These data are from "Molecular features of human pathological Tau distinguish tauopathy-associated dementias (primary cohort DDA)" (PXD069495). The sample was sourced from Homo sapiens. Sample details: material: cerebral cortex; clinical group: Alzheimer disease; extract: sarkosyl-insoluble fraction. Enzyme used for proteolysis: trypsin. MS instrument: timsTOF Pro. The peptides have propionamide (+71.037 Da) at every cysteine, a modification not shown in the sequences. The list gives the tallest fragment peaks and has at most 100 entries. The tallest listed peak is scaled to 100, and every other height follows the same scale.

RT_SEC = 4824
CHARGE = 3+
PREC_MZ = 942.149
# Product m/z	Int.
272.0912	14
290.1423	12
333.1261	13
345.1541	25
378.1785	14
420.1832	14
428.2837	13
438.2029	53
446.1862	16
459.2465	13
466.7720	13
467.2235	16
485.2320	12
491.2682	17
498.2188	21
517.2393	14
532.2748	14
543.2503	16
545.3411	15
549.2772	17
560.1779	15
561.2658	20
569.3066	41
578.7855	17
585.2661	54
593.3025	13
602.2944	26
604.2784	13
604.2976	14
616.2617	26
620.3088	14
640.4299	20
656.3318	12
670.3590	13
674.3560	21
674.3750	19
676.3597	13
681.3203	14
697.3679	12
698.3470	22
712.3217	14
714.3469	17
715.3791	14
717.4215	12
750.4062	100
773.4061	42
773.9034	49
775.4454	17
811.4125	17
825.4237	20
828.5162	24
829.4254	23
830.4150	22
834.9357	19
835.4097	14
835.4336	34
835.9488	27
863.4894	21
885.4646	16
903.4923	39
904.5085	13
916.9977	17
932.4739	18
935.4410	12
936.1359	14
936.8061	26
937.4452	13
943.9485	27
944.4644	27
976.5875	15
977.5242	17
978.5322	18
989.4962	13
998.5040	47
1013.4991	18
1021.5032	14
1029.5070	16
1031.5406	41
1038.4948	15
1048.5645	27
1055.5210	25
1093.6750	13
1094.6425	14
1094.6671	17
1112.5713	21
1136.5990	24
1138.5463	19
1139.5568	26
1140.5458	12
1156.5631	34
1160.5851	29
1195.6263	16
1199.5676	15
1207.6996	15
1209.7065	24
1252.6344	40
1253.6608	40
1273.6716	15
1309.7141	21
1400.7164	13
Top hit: QPTQFINPETPGYVGFANLPNQVHR
Estimated probability: 99%
PTMs: none
Molecular formula: C128H190N36O37
Explained intensity: 36%
Bonds covered: 12 of 24
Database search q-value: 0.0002
Protein's organism: Homo sapiens
Observed mass: 2823.425 Da
Specificity: one end was not made by the enzyme
Ion assignments:
750.41,y6
863.49,y7
977.52,y8
1048.56,y9
1195.63,y10
1252.63,y11
676.36,y12 2+
834.94,y15 2+
885.46,y16 2+
998.50,y18 2+
602.29,b5
715.38,b6
829.43,b7
1055.52,b9
1156.56,b10
1031.54,y9-NH3
989.50,y18-H2O 2+
438.20,b4-NH3
585.27,b5-NH3
697.37,b6-H2O
698.35,b6-NH3
811.41,b7-H2O
1038.49,b9-NH3
1138.55,b10-H2O
1139.56,b10-NH3
936.14,prec-H2O 3+
835.43,y15 2+ 13C
978.53,y8 13C